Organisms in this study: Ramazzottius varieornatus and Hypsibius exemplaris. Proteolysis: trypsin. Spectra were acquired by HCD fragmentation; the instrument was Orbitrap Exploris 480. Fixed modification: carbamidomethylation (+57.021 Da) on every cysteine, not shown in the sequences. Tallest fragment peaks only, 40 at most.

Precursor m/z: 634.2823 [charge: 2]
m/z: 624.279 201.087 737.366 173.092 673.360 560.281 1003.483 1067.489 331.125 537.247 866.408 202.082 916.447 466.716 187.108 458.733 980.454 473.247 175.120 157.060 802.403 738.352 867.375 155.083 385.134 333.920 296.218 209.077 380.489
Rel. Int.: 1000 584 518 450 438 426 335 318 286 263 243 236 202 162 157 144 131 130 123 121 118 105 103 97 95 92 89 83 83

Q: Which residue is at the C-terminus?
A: It is arginine (R).

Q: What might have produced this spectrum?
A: AESNELSSQM[Oxidation]R (very strong, 99%)

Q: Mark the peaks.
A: a(2) at 173.09, y(1) at 175.12, b(2) at 201.09, internal SN at 202.08, internal ESN at 331.13, b(4)-17 at 385.13, y(4)-64 at 473.25, y(4) at 537.25, y(5)-64 at 560.28, y(5) at 624.28, y(6) at 737.37, y(7) at 866.41, y(8) at 980.45, y(9)-64 at 1003.48, y(9) at 1067.49

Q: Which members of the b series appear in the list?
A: b2.

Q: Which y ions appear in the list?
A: y1, y4, y5, y6, y7, y8 and y9.

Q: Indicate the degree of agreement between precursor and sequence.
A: Using the theoretical m/z of 634.2828, one obtains an error of -0.8 ppm.